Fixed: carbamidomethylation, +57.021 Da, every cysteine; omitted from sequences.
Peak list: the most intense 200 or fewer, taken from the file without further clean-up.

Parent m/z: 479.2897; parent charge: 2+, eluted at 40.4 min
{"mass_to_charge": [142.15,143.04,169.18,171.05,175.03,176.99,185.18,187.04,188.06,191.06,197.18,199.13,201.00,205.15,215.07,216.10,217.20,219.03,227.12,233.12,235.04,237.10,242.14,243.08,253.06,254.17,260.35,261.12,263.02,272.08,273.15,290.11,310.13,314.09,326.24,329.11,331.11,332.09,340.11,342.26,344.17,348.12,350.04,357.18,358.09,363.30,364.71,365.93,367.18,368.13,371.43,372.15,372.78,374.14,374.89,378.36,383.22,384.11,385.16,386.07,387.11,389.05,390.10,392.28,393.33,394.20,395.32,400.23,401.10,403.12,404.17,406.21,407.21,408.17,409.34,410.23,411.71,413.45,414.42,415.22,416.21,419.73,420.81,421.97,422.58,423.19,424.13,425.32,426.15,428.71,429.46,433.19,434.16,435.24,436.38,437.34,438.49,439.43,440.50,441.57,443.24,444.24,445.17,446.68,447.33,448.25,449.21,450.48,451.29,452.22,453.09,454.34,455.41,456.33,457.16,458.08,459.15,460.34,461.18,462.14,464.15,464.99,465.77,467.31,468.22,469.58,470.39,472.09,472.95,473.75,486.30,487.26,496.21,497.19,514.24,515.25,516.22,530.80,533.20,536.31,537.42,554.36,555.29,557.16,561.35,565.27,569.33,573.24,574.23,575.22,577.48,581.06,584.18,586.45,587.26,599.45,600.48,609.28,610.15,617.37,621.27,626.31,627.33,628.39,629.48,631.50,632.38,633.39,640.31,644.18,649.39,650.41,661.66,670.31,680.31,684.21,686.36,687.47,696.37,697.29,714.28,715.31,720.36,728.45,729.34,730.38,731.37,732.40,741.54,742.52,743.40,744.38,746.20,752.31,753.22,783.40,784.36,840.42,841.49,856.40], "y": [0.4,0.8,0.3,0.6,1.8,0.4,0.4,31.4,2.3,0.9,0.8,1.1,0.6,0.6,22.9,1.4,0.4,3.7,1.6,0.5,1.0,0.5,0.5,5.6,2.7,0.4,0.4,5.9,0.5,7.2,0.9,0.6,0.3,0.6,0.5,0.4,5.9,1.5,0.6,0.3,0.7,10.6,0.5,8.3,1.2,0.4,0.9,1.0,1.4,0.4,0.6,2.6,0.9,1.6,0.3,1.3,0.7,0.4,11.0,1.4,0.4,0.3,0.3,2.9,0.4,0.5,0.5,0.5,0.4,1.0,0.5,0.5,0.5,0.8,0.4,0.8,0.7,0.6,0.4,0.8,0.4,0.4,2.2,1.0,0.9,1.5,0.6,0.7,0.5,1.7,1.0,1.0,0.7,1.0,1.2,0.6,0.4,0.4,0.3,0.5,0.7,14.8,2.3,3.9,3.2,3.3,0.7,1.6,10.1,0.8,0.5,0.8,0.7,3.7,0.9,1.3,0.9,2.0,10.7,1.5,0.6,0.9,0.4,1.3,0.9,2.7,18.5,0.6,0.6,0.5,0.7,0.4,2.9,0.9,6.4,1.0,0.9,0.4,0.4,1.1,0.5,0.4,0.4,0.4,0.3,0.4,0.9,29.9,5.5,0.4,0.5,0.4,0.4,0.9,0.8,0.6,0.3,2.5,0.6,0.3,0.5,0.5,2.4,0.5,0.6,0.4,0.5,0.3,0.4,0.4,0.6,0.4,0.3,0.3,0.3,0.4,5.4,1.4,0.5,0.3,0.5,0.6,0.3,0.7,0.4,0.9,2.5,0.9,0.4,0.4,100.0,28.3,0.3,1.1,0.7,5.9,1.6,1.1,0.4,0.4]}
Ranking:
1. TLGLELRGV, 0.99
Modifications: none; Calculated monoisotopic mass: 956.5655 Da; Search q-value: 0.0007; Observed mass: 956.565 Da; Cleavage: one end was not made by the enzyme; Order not shown by the fragments: T1-L2, G8-V9
Explained peaks: a2 (187.04), b2 (215.07), b3 (272.08), y3 (331.11), a4 (357.18), y7^2 (372.15), b4 (385.16), b4+i (386.07), y4 (444.24), y4+i (445.17), prec-H2O^2 (470.39), b5-H2O (496.21), b5-H2O+i (497.19), b5 (514.24), b5+i (515.25), y5 (573.24), y5+i (574.23), b6-H2O (609.28), b6-H2O+i (610.15), b6 (627.33), b6+i (628.39), y6 (686.36), y6+i (687.47), y7 (743.40), y7+i (744.38), b7 (783.40), b7+i (784.36)

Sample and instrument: Experimental condition: run type: standard; material: synthetic tryptic peptide pool. Setup: Orbitrap Fusion ETD, CID. Fragment m/z values are accurate only to about 0.5. Material: synthetic peptides.